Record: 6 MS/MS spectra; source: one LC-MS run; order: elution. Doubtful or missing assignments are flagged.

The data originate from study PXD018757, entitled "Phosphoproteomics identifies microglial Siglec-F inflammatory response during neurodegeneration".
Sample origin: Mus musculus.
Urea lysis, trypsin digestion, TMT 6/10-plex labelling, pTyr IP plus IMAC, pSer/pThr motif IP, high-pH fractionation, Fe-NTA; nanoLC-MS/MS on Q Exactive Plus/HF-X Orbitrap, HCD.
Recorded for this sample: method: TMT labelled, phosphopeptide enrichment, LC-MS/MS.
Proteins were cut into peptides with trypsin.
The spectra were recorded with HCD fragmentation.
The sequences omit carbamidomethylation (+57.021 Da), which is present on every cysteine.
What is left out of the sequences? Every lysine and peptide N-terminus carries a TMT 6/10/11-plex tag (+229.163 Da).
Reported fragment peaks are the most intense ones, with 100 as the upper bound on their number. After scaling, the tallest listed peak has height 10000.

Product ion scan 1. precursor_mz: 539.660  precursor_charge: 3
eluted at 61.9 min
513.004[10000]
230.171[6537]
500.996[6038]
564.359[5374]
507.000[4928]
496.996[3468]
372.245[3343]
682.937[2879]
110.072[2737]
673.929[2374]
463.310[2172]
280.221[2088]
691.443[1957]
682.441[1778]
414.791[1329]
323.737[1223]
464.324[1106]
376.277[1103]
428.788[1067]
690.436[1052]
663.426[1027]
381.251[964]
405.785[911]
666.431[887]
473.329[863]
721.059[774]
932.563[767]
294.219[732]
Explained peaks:
tag ion 230.171
b1++ 294.219
b3-H3PO4++ 372.245
y1 376.277
b4-H3PO4++ 428.788
y2 463.310
prec-H3PO4+++ 507.000
y3 564.359
y4 663.426
y7-H3PO4 932.563
Sequence: KSS[Phospho]LVTSK 0.65; else KS[Phospho]SLVTSK 0.35

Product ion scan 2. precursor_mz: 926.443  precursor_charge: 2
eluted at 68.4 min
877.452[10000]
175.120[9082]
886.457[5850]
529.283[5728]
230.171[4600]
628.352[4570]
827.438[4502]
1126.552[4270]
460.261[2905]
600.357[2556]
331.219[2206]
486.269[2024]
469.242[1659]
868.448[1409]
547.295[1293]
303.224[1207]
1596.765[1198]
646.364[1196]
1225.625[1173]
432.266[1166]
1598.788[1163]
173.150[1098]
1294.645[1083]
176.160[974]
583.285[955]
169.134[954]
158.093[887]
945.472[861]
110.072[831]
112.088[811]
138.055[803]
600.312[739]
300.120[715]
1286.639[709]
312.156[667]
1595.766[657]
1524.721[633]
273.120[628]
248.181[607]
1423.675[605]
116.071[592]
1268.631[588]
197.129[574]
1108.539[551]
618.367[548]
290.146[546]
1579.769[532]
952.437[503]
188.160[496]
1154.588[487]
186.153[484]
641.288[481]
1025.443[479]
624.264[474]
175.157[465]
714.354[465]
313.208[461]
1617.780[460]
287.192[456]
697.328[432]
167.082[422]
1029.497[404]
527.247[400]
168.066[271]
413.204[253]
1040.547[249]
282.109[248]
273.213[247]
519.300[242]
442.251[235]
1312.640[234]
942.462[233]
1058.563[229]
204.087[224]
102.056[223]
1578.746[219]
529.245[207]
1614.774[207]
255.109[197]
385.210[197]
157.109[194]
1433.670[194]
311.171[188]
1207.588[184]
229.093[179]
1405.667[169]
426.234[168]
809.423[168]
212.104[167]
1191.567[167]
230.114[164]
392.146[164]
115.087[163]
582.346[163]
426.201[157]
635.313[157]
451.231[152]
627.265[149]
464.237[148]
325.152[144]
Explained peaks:
E immonium 102.056
R-NH3 immonium 112.088
y1-H2O 157.109
y1-NH3 158.093
int VP-CO 169.134
y1 175.120
int VP 197.129
int NP 212.104
int NN 229.093
tag ion 230.171
y2-NH3 273.120
int PSD-H2O 282.109
y2 290.146
int PSD 300.120
a1 303.224
int NPV 311.171
int PVD 312.156
b1 331.219
int PSDI 413.204
int NPVD 426.201
a2 432.266
b2-H2O 442.251
b2 460.261
y4-NH3 469.242
y4 486.269
int PSDIN 527.247
b3-H3PO4 529.283
y5-NH3 583.285
y5 600.312
b3 627.265
b4-H3PO4 628.352
int PSDINN 641.288
y6-NH3 697.328
y6 714.354
y7-H2O 809.423
y7 827.438
prec-H3PO4++ 877.452
y8 942.462
b7 1025.443
y9 1029.497
b8-H3PO4 1040.547
y10-H2O 1108.539
y10 1126.552
b9-H3PO4 1154.588
y11 1225.625
b10-H3PO4 1268.631
y12-H3PO4 1294.645
y13-H3PO4 1423.675
Sequence: TES[Phospho]VPSDINNPVDR 0.99
Cleavages seen: 12 of 13

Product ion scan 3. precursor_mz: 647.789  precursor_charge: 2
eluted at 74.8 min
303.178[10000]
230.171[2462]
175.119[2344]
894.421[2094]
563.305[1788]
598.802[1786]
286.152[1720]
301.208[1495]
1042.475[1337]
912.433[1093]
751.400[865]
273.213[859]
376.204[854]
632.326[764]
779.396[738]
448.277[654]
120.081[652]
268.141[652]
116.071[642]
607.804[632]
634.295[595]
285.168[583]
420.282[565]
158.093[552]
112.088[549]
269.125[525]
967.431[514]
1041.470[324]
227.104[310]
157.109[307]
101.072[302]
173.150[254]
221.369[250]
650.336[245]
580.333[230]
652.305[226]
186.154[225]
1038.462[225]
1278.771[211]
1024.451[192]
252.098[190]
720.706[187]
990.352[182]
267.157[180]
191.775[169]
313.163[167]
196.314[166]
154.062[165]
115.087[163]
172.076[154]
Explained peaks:
Q immonium 101.072
R-NH3 immonium 112.088
F immonium 120.081
y1-H2O 157.109
y1-NH3 158.093
y1 175.119
tag ion 230.171
a1 273.213
y2-H2O 285.168
y2-NH3 286.152
b1 301.208
y2 303.178
a2 420.282
b2 448.277
b3 563.305
prec-H3PO4++ 598.802
b4-H3PO4 632.326
y5-H3PO4 634.295
b5-H3PO4 779.396
b6-H3PO4 894.421
Sequence: AFDS[Phospho]FDQR 0.99
Cleavages seen: 5 of 7

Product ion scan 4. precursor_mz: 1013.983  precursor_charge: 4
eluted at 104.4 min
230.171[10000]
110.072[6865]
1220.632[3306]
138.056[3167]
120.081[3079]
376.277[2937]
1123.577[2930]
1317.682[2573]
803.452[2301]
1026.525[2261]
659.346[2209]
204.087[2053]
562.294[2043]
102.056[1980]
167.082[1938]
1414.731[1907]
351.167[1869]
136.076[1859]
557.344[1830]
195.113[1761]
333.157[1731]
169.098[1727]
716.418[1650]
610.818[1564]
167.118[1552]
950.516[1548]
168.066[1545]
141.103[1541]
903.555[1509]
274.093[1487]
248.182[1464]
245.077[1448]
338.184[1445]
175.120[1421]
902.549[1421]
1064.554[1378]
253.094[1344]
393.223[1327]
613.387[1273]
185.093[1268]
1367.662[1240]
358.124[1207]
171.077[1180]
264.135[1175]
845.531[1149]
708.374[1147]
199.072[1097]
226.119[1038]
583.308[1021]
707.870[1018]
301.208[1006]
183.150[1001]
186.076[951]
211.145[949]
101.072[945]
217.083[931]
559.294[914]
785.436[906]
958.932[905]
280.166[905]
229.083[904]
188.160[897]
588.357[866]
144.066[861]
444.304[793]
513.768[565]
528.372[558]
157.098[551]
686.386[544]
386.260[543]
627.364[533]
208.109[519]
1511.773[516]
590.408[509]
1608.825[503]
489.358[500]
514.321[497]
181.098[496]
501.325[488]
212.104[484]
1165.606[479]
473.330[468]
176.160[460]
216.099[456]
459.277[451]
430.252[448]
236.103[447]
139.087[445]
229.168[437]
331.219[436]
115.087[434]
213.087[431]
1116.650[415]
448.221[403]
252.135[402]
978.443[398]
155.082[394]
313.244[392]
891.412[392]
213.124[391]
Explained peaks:
Q immonium 101.072
E immonium 102.056
F immonium 120.081
y1 175.120
tag ion 230.171
b1 331.219
b2 444.304
a3 473.330
b3 501.325
y9++ 513.768
y5 557.344
y10++ 562.294
b4 588.357
y11++ 610.818
y12++ 659.346
y6 686.386
y13++ 707.870
y13++ 13C 708.374
b5 716.418
b6-H2O 785.436
b6 803.452
b7 950.516
y9 1026.525
b8 1064.554
y10 1123.577
b9 1165.606
y11 1220.632
y12 1317.682
b11 1367.662
y13 1414.731
y14 1511.773
y15 1608.825
Sequence: TLGSQSFNTSDSTM[Oxidation]LT[Phospho]PPSS[Phospho]PPPPPPPNEEPATLR 0.30; else TLGSQSFNTSDS[Phospho]TM[Oxidation]LT[Phospho]PPSSPPPPPPPNEEPATLR 0.10; else TLGSQSFNTSDSTM[Oxidation]LTPPS[Phospho]S[Phospho]PPPPPPPNEEPATLR 0.10; else TLGSQSFNTSDST[Phospho]M[Oxidation]LT[Phospho]PPSSPPPPPPPNEEPATLR 0.10

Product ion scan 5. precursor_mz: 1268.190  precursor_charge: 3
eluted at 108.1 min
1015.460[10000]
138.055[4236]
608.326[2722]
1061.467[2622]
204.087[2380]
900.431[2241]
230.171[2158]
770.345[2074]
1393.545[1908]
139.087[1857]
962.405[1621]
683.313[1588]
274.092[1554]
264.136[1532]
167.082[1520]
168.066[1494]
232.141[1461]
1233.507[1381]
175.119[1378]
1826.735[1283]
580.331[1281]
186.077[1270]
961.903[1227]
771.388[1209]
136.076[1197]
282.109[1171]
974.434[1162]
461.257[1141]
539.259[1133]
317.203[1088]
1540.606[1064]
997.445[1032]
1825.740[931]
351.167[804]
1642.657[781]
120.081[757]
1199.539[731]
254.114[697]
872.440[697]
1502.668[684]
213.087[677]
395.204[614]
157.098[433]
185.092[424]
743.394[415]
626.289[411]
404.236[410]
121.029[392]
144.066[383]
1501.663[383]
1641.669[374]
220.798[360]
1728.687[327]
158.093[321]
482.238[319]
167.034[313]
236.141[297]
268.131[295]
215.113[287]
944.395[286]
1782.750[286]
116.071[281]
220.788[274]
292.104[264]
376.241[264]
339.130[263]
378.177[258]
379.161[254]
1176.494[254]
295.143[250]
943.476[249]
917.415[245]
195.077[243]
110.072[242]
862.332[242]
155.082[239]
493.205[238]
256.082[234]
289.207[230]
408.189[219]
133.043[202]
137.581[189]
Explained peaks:
F immonium 120.081
C(cam) immonium 133.043
Y immonium 136.076
int GP 155.082
int PS-CO 157.098
y1-NH3 158.093
int PS-H2O 167.082
y1 175.119
int PS 185.092
int DP 213.087
y2-NH3 215.113
tag ion 230.171
y2 232.141
a1 289.207
b1 317.203
a2 376.241
y3-NH3 378.177
int SGFS 379.161
y3 395.204
b2 404.236
b3 461.257
y4 482.238
y5 539.259
a4 580.331
b4 608.326
y6 626.289
y7 683.313
a5 743.394
y8 770.345
b5 771.388
a6 872.440
b6 900.431
y9 917.415
y19++ 961.903
y19++ 13C 962.405
y10 974.434
b7-H2O 997.445
b7 1015.460
y11 1061.467
y12 1176.494
b9 1199.539
y13 1233.507
y14 1393.545
b13 1501.663
b13 13C 1502.668
y15 1540.606
y16 1641.669
y17 1728.687
y18 1825.740
y18 13C 1826.735
Sequence: SSGFYEDPSSTGGPDS[Phospho]PPSTFCGDSGFSGSGSYGR 0.95
Cleavages seen: 28 of 34

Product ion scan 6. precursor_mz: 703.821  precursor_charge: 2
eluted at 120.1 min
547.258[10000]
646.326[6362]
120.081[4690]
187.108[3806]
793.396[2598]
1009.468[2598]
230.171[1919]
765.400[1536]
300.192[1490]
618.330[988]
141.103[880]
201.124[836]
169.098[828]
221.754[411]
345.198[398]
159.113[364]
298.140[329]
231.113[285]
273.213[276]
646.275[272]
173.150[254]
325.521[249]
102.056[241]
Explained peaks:
F immonium 120.081
y2-H3PO4 187.108
tag ion 230.171
y3-H3PO4 300.192
b1 345.198
b3 547.258
a4 618.330
b4 646.326
a5 765.400
b5 793.396
b7 1009.468
Sequence: DSDVFTDLS[Phospho]V 0.99
Cleavages seen: 5 of 9